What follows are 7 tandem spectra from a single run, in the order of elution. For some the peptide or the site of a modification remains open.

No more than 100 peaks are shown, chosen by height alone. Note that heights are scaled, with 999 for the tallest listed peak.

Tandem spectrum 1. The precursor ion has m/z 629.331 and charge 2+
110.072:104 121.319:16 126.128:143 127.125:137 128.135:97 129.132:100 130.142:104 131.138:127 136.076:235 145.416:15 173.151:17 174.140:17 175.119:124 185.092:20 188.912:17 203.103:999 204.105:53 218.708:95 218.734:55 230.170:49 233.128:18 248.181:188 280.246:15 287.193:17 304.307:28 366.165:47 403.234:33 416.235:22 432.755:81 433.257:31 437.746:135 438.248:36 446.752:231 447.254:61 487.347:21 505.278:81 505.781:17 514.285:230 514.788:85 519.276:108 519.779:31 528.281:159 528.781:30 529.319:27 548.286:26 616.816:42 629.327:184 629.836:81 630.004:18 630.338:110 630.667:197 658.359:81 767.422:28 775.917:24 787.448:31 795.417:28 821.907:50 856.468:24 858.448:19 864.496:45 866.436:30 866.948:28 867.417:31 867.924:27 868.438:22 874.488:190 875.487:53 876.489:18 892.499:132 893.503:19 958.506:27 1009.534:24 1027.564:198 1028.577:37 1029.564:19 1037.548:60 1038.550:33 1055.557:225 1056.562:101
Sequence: no peptide assigned

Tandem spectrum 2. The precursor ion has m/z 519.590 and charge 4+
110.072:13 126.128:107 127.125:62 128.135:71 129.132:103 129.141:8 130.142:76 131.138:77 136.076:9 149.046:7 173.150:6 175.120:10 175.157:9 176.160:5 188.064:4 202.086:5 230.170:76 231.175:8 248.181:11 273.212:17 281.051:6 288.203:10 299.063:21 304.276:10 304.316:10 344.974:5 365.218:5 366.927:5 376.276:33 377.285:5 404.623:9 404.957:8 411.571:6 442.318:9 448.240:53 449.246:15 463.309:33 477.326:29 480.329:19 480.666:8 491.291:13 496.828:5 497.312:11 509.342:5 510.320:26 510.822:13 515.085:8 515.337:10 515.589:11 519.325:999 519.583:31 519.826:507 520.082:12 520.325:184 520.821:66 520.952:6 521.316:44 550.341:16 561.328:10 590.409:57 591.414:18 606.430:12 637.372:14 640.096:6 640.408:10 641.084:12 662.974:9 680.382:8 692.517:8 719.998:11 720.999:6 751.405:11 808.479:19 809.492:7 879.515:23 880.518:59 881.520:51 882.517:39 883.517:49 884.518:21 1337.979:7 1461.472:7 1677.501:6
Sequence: [TMT6plex]-K[TMT6plex]K[TMT6plex]PGLLNSSSK[TMT6plex]
Match probability: 0.90
Backbone bonds with an ion: 7 of 10
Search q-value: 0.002
Species: Rattus norvegicus
Ions assigned: 126.128 [reporter ion] | 127.125 [reporter ion] | 128.135 [reporter ion] | 129.132 [reporter ion] | 129.141 [reporter ion] | 130.142 [reporter ion] | 131.138 [reporter ion] | 230.170 [intact tag] | 231.175 [intact tag 13C] | 366.927 [b4³⁺] | 376.276 [y1] | 404.623 [b5³⁺] | 404.957 [b5³⁺ 13C] | 442.318 [b6³⁺] | 463.309 [y2] | 480.329 [b7³⁺] | 480.666 [b7³⁺ 13C] | 509.342 [b8³⁺] | 515.085 [prec-H2O⁴⁺] | 515.337 [prec-NH3⁴⁺] | 515.589 [prec-NH3⁴⁺ 13C] | 550.341 [y3] | 606.430 [b5²⁺] | 637.372 [y4] | 662.974 [b6²⁺] | 719.998 [b7²⁺] | 751.405 [y5]

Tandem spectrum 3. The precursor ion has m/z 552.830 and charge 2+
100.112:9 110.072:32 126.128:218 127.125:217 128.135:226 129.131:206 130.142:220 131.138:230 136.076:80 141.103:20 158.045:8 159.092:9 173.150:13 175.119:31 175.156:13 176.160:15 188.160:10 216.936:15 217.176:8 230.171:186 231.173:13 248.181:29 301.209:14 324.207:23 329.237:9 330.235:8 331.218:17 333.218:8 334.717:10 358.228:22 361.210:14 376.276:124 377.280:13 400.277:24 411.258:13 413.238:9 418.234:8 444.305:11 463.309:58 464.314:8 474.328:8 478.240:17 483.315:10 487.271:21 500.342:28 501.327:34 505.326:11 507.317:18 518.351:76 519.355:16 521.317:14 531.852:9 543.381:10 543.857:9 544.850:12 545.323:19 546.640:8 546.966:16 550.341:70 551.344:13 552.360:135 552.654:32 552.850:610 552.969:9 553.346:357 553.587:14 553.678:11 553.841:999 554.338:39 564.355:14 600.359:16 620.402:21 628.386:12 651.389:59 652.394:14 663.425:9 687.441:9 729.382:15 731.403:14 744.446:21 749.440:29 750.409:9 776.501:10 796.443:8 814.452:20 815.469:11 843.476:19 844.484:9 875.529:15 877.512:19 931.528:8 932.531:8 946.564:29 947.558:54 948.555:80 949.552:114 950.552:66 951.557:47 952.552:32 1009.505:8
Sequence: [TMT6plex]-QVM[Oxidation]GLRR
Match probability: 0.65
Alternative assignments: something unlisted 0.35
Ions assigned: 126.128 [reporter ion] | 127.125 [reporter ion] | 128.135 [reporter ion] | 129.131 [reporter ion] | 130.142 [reporter ion] | 131.138 [reporter ion] | 175.119 [y1] | 230.171 [intact tag] | 231.173 [intact tag 13C] | 330.235 [a1] | 331.218 [y2] | 358.228 [b1] | 444.305 [y3] | 483.315 [y4-H2O] | 501.327 [y4]

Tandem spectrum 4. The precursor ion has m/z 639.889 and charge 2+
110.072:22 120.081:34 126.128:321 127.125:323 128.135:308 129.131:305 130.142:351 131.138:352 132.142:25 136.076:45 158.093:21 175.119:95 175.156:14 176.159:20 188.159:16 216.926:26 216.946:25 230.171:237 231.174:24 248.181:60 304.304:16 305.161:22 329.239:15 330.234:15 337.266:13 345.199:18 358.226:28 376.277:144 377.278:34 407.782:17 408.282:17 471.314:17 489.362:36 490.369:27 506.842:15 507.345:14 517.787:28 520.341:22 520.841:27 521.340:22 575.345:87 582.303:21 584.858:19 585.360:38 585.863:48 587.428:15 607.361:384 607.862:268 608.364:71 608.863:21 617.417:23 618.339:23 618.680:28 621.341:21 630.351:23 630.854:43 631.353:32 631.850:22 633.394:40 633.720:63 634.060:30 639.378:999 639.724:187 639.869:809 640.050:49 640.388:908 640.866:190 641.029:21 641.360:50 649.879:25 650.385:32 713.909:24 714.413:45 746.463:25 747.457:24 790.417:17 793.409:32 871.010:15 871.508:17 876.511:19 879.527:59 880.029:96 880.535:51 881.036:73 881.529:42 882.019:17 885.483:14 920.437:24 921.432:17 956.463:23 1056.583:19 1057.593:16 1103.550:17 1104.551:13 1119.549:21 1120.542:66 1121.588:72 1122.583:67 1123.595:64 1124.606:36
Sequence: [TMT6plex]-SSGISEIK[TMT6plex]
Match probability: 0.30
Alternative assignments: something unlisted 0.70
Ions assigned: 126.128 [reporter ion] | 127.125 [reporter ion] | 128.135 [reporter ion] | 129.131 [reporter ion] | 130.142 [reporter ion] | 131.138 [reporter ion] | 132.142 [reporter ion 13C] | 230.171 [intact tag] | 231.174 [intact tag 13C] | 376.277 [y1] | 377.278 [y1 13C] | 489.362 [y2] | 790.417 [b6] | 885.483 [b7-H2O]

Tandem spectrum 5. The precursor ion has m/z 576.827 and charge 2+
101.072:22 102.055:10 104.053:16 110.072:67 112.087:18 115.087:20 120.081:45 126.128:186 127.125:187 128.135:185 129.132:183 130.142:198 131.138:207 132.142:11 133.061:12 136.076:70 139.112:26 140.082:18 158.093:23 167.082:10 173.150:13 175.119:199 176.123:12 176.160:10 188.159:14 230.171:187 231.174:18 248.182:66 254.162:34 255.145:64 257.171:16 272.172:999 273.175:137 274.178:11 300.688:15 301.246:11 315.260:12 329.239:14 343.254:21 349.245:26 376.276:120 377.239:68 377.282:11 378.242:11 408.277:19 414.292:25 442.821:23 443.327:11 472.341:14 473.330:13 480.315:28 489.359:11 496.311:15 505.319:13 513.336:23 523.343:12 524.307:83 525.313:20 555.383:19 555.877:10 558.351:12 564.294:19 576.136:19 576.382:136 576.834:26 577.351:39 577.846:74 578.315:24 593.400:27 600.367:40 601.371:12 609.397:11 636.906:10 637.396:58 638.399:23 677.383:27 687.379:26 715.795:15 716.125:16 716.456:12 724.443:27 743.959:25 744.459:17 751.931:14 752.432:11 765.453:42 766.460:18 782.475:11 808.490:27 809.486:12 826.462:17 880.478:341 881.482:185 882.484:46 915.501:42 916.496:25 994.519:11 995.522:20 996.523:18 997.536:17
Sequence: unassigned

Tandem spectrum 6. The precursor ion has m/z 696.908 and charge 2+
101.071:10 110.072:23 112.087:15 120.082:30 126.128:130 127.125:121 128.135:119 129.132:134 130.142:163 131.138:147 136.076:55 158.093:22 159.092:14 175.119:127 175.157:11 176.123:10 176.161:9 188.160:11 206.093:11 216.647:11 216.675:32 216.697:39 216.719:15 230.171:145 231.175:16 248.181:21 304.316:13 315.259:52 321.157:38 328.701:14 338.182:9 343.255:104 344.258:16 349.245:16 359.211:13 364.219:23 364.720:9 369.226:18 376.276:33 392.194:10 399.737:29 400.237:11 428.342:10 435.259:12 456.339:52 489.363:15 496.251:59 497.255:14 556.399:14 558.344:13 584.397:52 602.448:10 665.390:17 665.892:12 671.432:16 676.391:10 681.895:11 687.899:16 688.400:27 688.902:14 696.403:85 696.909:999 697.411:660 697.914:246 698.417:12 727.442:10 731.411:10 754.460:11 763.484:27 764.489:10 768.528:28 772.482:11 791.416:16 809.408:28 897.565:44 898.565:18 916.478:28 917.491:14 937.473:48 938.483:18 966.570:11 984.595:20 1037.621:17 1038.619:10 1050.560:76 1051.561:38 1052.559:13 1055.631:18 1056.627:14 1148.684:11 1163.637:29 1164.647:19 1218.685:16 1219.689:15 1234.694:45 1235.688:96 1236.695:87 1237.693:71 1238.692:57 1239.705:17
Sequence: unassigned

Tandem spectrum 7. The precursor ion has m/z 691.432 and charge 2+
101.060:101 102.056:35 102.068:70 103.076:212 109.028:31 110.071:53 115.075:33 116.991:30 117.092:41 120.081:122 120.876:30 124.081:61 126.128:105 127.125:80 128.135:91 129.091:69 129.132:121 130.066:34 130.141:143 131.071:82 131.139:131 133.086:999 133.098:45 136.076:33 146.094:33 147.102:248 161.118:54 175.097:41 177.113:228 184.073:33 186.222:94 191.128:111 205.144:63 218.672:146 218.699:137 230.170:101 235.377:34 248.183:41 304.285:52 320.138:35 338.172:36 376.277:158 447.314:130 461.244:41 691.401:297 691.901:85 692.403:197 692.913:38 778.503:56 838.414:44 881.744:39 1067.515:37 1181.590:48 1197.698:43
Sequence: none found

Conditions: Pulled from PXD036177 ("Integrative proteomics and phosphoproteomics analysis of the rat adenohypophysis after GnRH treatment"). Organism of origin: Rattus norvegicus. The sample: material: adenohypophysis; multiplexed conditions: negative control and GnRH (gonadorelin) treated. Peptides were produced with trypsin as the protease. Instrument: Q Exactive HF, HCD.